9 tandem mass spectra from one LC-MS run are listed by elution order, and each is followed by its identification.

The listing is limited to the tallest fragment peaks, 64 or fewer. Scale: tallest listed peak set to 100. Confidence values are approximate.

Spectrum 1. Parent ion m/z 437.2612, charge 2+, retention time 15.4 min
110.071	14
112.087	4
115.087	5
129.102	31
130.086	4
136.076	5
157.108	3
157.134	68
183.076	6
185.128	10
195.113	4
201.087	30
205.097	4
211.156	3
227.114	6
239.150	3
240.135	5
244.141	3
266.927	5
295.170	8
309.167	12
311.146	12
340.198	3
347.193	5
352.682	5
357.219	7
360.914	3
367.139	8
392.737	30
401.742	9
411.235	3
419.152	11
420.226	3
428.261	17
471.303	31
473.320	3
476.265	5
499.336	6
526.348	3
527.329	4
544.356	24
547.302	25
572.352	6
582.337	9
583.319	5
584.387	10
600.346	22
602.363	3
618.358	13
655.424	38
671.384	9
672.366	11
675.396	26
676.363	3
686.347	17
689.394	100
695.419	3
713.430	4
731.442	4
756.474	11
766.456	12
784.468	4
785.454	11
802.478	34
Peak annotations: y3 +KEA (347.193) | y5 +RV (602.363) | y6 +S (689.394) | y7 +L (802.478) | y7++ (401.742) | b2 +AL (185.128) | b4 +SR (428.261) | b5 +V (527.329) | b6 +K (655.424) | b7 +E (784.468) | b7++ (392.737) | y2-H2O (201.087) | y6-H2O (671.384) | y6-NH3 (672.366) | y7-NH3 (785.454) | b4-NH3 (411.235) | b7-H2O (766.456) | a2 (157.134) | a5 (499.336) | a7 (756.474) | internal SR (244.141) | internal SRVK (471.303) | imm(R-NH3) (112.087)
What it could be:
* ALSRVKEA - 0.99
Molecular formula: C37H68N12O12
Calculated monoisotopic mass: 872.5080 Da
Explained intensity: 56%
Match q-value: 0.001
Neutral mass: 872.508 Da
Residues whose order the peaks leave open: none

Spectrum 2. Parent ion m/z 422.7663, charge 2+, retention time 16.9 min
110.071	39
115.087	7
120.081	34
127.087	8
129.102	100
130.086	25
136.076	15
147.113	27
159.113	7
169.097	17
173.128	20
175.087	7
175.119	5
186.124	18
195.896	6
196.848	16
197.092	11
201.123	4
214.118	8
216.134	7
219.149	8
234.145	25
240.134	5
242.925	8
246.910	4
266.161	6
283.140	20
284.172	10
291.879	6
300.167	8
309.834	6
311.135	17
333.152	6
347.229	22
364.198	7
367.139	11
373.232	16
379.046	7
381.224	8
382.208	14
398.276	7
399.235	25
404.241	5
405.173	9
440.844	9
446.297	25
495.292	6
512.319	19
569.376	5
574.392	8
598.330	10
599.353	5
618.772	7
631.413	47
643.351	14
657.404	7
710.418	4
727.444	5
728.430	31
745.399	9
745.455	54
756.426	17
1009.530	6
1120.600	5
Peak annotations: y1 +K (147.113) | y2 +S (234.145) | y3 +L (347.229) | y4 +V (446.297) | y5 +K (574.392) | y6 +G (631.413) | y7 +N (745.455) | y7++ (373.232) | b2 +VN (214.118) | b4 +GK (399.235) | y1-H2O (129.102) | y1-NH3 (130.086) | y2-H2O (216.134) | y7-H2O (727.444) | y7-NH3 (728.430) | b2-NH3 (197.092) | b4-H2O (381.224) | b4-NH3 (382.208) | a2 (186.124) | internal LS-CO (173.128) | internal LS (201.123) | internal NGK (300.167) | internal GKVL (398.276)
What it could be:
* VNGKVLSK - 0.99
Molecular formula: C37H69N11O11
Calculated monoisotopic mass: 843.5178 Da
Explained intensity: 55%
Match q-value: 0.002
Neutral mass: 843.518 Da
Residues whose order the peaks leave open: none

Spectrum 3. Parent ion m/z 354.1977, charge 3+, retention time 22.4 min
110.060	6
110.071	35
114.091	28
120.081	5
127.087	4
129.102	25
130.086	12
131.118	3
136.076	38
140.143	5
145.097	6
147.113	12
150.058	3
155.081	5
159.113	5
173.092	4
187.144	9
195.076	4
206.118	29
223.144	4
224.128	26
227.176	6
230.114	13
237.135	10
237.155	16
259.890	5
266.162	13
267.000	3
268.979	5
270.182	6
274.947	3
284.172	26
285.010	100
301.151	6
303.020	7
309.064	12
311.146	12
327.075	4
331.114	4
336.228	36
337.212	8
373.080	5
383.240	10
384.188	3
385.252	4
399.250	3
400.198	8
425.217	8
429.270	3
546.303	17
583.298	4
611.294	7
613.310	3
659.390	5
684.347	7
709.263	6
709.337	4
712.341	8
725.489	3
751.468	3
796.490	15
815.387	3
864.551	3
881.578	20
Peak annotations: y1 +K (147.113) | y2 +H (284.172) | y3 +V (383.240) | y4 +Y (546.303) | y5 +I (659.390) | b2 +TQ (230.114) | b3 +A (301.151) | y1-H2O (129.102) | y1-NH3 (130.086) | y2-H2O (266.162) | b4-H2O (384.188) | internal YVH (400.198) | imm(H) (110.071) | imm(Y) (136.076)
What it could be:
* TQATIYVHK - 0.99
Molecular formula: C48H77N13O14
Calculated monoisotopic mass: 1059.5713 Da
Explained intensity: 31%
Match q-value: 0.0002
Neutral mass: 1059.571 Da
Residues whose order the peaks leave open: T1-Q2

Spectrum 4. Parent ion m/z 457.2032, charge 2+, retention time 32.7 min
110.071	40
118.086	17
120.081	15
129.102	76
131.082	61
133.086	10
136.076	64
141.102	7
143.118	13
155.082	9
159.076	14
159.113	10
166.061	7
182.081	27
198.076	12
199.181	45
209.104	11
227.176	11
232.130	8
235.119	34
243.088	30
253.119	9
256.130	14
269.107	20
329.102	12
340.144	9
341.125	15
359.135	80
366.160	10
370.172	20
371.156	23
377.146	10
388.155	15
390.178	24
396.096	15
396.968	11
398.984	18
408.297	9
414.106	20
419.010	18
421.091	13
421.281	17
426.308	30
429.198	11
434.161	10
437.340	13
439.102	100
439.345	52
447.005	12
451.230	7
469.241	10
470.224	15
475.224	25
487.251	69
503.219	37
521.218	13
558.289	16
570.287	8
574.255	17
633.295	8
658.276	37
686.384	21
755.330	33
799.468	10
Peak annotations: y1 +Y (182.081) | y2 +A (253.119) | y3 +H (390.178) | y4 +M (521.218) | y5 +H (658.276) | y6 +P (755.330) | b2 +SA (159.076) | b3 +P (256.130) | a2 (131.082) | internal MHA (340.144) | internal PHM (366.160) | internal PHMH (503.219) | internal PHMHA (574.255) | imm(H) (110.071) | imm(Y) (136.076)
What it could be:
* SAPHMHAY - 0.99
Molecular formula: C40H56N12O11S
Calculated monoisotopic mass: 912.3912 Da
Explained intensity: 28%
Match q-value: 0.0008
Neutral mass: 912.392 Da
Residues whose order the peaks leave open: S1-A2
Probably mixed in: ILKAPGTNV (2+, m/z 456.78): y1 (118.086) | b2 (227.176) | y2 (232.130) | b4 (426.308) | y5 (487.251) | y6 (558.289) | y7 (686.384) | y8 (799.468)

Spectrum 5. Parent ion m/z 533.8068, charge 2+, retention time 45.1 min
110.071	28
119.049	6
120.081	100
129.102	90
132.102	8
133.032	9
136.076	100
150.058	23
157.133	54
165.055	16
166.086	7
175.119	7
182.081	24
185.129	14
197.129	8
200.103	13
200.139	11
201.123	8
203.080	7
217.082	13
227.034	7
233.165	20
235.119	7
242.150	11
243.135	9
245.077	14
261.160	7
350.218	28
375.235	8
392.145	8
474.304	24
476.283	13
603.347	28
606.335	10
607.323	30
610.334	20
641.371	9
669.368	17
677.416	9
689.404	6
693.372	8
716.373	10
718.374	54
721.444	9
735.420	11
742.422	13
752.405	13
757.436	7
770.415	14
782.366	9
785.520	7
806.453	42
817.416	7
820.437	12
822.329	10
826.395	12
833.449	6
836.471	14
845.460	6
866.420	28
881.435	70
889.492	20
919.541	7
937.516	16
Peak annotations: y1 +L (132.102) | y3 +SR (375.235) | y4 +T (476.283) | y5 +M (607.323) | y6 +K (735.420) | y7 +A (806.453) | y8 +L (919.541) | b2 +FL (261.160) | a2 (233.165) | imm(F) (120.081)
What it could be:
* FLAKMTSRL - 0.99
Molecular formula: C48H83N13O12S
Calculated monoisotopic mass: 1065.6005 Da
Explained intensity: 20%
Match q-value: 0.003
Neutral mass: 1065.599 Da
Residues whose order the peaks leave open: S7-R8

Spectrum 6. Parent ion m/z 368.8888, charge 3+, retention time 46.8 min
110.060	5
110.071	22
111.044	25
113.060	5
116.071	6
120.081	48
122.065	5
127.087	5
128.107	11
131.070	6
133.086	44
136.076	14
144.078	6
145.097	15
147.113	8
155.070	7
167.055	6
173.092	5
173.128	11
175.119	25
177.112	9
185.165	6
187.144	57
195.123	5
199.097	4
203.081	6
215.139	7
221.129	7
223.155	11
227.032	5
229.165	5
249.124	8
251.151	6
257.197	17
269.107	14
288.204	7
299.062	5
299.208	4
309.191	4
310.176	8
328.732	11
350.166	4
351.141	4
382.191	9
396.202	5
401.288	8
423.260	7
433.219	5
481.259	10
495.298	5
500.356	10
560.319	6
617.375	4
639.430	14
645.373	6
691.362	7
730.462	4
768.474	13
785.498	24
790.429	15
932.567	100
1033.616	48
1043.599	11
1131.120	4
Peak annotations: y1 +R (175.119) | y2 +L (288.204) | y3 +L (401.288) | y4 +V (500.356) | y5++ +R (328.732) | y6 +E (785.498) | y7 +F (932.567) | y8 +T (1033.616) | b2 +AT (173.092) | y5-NH3 (639.430) | y6-NH3 (768.474) | a2 (145.097) | internal TF-CO (221.129) | internal TF (249.124) | internal FER (433.219) | imm(F) (120.081)
What it could be:
* ATFERVLLR - 0.99
Molecular formula: C50H85N15O13
Calculated monoisotopic mass: 1103.6451 Da
Explained intensity: 43%
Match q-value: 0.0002
Neutral mass: 1103.645 Da
Residues whose order the peaks leave open: none

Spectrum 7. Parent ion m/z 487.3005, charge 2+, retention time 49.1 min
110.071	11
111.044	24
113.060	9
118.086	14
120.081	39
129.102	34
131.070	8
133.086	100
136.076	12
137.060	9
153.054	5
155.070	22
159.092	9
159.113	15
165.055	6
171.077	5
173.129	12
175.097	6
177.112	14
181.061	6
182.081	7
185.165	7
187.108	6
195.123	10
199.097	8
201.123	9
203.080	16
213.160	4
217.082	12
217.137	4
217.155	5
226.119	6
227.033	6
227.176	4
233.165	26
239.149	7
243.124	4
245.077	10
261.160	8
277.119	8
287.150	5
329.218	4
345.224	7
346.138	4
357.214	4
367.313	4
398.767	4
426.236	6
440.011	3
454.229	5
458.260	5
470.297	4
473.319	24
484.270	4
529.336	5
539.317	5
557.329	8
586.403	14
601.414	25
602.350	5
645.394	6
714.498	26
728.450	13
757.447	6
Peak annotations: y1 +V (118.086) | y2 +V (217.155) | b2 +TV (201.123) | b3 +K (329.218) | b4 +E (458.260) | b5 +V (557.329) | b7 +IS (757.447) | b5-H2O (539.317) | a2 (173.129) | a5 (529.336)
What it could be:
* TVKEVISVV - 0.90
Molecular formula: C44H80N10O14
Calculated monoisotopic mass: 972.5855 Da
Explained intensity: 10%
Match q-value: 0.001
Neutral mass: 972.586 Da
Residues whose order the peaks leave open: T1-V2, I6-S7

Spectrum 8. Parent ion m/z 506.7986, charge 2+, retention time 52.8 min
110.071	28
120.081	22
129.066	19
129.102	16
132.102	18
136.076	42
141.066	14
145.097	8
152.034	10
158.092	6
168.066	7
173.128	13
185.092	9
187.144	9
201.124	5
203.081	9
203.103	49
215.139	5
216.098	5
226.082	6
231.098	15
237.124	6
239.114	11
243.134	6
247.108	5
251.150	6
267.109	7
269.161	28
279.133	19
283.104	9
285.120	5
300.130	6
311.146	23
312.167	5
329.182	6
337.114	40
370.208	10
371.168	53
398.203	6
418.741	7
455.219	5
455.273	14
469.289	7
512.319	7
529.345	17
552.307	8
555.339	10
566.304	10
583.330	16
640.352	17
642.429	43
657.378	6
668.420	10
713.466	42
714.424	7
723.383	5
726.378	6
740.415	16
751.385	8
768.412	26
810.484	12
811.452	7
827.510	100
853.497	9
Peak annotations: y1 +L (132.102) | y4 +RQI (529.345) | y5 +L (642.429) | y6 +A (713.466) | y7 +N (827.510) | b3 +GQN (300.130) | b4 +A (371.168) | b6 +LR (640.352) | b7 +Q (768.412) | y4-NH3 (512.319) | y7-NH3 (810.484) | b3-NH3 (283.104) | b6-NH3++ (312.167) | b7-NH3 (751.385) | a2 (158.092) | a7 (740.415) | internal NALR (455.273) | internal ALRQ (469.289)
What it could be:
* GQNALRQIL - 0.99
Molecular formula: C43H77N15O13
Calculated monoisotopic mass: 1011.5825 Da
Explained intensity: 41%
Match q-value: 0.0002
Neutral mass: 1011.583 Da
Residues whose order the peaks leave open: G1-Q2

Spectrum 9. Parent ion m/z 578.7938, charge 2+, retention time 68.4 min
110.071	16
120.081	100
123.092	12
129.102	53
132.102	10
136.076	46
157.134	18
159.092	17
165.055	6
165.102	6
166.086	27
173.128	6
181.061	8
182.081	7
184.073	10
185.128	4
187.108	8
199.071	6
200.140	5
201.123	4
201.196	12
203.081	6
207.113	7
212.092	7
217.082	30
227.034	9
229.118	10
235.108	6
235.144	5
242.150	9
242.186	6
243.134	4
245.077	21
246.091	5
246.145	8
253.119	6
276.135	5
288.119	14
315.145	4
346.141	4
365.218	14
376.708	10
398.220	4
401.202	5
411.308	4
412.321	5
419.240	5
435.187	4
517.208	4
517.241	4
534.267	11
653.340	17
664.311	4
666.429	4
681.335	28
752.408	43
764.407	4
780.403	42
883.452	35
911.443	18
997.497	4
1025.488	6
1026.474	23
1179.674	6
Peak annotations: y1 +L (132.102) | y2 +N (246.145) | b3 +YVR (419.240) | b4 +D (534.267) | b5 +F (681.335) | b6 +V (780.403) | b7 +M (911.443) | b8 +N (1025.488) | y2-NH3 (229.118) | b4-NH3 (517.241) | b5-NH3 (664.311) | a2 (235.144) | a5 (653.340) | a6 (752.408) | a7 (883.452) | a8 (997.497) | imm(F) (120.081) | imm(Y) (136.076)
What it could be:
* YVRDFVMNL - 0.99
Molecular formula: C53H81N13O14S
Calculated monoisotopic mass: 1155.5747 Da
Explained intensity: 46%
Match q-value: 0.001
Neutral mass: 1155.573 Da
Residues whose order the peaks leave open: Y1-R3

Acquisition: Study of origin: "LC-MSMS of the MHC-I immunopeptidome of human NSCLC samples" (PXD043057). The sample under study is from Homo sapiens. Conditions of this sample: material: lung tumor tissue; clinical group: non-small cell lung carcinoma; extract: MHC class I immunoprecipitation (W6/32), eluted peptides. No protease step here; the peptides were measured undigested. Data acquired on orbitrap.